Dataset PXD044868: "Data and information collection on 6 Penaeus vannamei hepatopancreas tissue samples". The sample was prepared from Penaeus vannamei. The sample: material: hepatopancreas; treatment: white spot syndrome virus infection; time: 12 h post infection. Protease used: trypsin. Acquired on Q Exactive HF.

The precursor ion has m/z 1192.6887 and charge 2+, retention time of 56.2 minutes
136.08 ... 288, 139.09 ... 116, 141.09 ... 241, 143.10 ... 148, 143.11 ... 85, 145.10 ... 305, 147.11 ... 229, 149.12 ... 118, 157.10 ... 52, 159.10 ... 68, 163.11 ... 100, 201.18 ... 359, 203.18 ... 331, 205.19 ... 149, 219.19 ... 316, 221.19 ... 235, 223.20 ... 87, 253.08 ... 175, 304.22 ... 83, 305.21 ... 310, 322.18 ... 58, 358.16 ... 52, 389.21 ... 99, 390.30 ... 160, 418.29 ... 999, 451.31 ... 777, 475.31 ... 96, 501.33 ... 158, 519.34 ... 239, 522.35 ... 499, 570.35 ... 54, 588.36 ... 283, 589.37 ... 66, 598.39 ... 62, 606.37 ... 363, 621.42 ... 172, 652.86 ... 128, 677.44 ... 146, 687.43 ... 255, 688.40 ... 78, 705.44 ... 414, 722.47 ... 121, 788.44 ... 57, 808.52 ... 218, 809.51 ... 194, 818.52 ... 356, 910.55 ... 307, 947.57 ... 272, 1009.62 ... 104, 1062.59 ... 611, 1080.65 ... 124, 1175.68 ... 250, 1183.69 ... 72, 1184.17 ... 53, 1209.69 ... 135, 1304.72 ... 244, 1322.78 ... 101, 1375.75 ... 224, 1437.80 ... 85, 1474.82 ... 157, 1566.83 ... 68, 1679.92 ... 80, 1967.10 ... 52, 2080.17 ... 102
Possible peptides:
1. [+304.2054]-LTSVLEDIEAVTSTVAK[+304.2054]: 0.99
Mods: an iTRAQ 8-plex tag on the N-terminus and an iTRAQ 8-plex tag on K17 | Calculated mass: 2383.3671 Da | Matched intensity: 63% | Backbone bonds with an ion: 16 of 16 | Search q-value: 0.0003 | Protein: Putative mucin-5AC (C7M84_005233, A0A423TI79) | Position in protein: 220-236 | Observed mass: 2383.363 Da | Order not shown by the fragments: none
Assigned peaks: internal LED at 358.16, a1 at 390.30, b1 at 418.29, y1 at 451.31, b2-H2O at 501.33, b2 at 519.34, y2 at 522.35, b3-H2O at 588.36, b3 at 606.37, y3 at 621.42, a4 at 677.44, b4-H2O at 687.43, b4 at 705.44, y4 at 722.47, y5 at 809.51, b5 at 818.52, y6 at 910.55, b6 at 947.57, y7 at 1009.62, b7 at 1062.59, y8 at 1080.65, b8 at 1175.68, prec-H2O^2 at 1183.69, prec-NH3^2 at 1184.17, y9 at 1209.69, b9 at 1304.72, y10 at 1322.78, b10 at 1375.75, y11 at 1437.80, b11 at 1474.82, y12 at 1566.83, y13 at 1679.92, y16 at 1967.10